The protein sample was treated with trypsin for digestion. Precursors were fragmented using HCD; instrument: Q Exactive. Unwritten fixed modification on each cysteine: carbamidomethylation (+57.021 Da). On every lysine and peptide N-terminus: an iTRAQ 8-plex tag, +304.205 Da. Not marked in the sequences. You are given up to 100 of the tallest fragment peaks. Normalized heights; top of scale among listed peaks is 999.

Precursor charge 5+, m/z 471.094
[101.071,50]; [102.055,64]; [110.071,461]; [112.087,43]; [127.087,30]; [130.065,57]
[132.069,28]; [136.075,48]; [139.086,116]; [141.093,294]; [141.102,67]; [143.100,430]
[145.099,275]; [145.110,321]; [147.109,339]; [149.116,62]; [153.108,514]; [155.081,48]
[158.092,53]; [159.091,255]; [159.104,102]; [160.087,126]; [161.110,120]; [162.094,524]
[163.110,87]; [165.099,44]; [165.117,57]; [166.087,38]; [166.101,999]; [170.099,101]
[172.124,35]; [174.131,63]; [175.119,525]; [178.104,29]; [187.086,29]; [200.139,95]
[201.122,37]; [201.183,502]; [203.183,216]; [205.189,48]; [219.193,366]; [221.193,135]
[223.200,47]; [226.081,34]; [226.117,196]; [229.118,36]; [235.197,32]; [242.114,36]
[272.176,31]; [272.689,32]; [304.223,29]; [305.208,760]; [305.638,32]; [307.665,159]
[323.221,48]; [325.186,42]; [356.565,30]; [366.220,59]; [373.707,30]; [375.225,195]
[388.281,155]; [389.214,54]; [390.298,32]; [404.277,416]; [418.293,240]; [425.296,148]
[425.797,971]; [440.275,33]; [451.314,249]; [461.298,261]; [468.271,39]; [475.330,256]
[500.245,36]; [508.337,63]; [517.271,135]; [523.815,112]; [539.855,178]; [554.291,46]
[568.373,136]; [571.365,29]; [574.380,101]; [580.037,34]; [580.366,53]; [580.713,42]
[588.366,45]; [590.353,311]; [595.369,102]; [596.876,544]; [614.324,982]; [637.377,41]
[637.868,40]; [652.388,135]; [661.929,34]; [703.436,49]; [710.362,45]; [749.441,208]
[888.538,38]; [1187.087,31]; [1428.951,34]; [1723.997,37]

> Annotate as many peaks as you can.
- 175.119: y1 +R
- 389.214: y3 +VD
- 517.271: y4 +Q
- 614.324: y5 +P
- 307.665: y5(2+)
- 523.815: y6(2+) +K
- 637.377: y8(2+) +NI
- 468.271: y9(3+) +E
- 418.293: b1 +I
- 425.797: b2(2+) +K
- 475.330: b3(2+) +V
- 539.855: b4(2+) +E
- 596.876: b5(2+) +N
- 158.092: y1-17
- 500.245: y4-17
- 588.366: b5-17(2+)
- 390.298: a1
- 325.186: PQV internal
- 101.071: imm(Q)
- 102.055: imm(E)
- 112.087: imm(R-17)

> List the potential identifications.
1) IKVENIKPQVDR, 99%